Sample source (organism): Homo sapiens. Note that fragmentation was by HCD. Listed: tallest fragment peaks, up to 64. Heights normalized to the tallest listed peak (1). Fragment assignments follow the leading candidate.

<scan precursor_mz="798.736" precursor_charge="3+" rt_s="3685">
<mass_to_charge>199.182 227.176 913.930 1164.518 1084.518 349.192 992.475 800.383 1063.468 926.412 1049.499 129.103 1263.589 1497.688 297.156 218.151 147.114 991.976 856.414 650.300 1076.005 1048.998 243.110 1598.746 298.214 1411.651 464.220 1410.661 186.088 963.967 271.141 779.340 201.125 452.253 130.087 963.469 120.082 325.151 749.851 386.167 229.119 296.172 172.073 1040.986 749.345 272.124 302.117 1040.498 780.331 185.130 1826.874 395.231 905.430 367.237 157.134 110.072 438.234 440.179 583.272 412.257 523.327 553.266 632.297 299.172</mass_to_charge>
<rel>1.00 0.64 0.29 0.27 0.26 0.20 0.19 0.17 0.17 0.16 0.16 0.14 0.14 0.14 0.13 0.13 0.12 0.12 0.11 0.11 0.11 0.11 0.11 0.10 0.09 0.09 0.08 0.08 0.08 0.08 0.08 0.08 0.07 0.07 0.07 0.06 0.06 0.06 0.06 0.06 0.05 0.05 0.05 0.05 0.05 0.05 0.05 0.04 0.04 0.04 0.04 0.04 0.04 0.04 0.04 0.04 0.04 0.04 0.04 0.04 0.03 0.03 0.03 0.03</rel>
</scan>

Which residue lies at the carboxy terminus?
Lysine, symbol K.

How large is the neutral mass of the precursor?
The neutral mass is 2393.186 Da, from (m/z − 1.00728) × 3.

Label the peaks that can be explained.
110.072 Imm-H | 120.082 Imm-F | 129.103 y1-H2O | 130.087 y1-NH3 | 147.114 y1 | 157.134 LA-CO internal | 172.073 NG internal | 185.130 LA internal | 186.088 AN internal | 199.182 a2 | 201.125 y2-NH3 | 218.151 y2 | 227.176 b2 | 229.119 DL internal | 243.110 ANG internal | 271.141 NGV internal | 272.124 GVD internal | 298.214 b3 | 299.172 LAN internal | 302.117 WD internal | 349.192 y3 | 386.167 NGVD internal | 395.231 b4-NH3 | 412.257 b4 | 452.253 b5-NH3 | 464.220 y4 | 632.297 y10²⁺ | 650.300 y5 | 749.345 y12²⁺ | 749.851 y12²⁺ isotope | 779.340 y6 | 856.414 y14²⁺ | 913.930 y15²⁺ | 926.412 y7 | 963.469 y16²⁺ | 963.967 y16²⁺ isotope | 991.976 y17²⁺ | 992.475 y17²⁺ isotope | 1048.998 y18²⁺ | 1049.499 y18²⁺ isotope | 1063.468 y8 | 1076.005 y19-NH3²⁺ | 1084.518 y19²⁺ | 1164.518 y9 | 1263.589 y10 | 1410.661 y11 | 1497.688 y12 | 1598.746 y13

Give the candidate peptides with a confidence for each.
LLANGVDLTSFVTHFEWDMAK, probability 99%

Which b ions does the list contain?
b2, b3 and b4.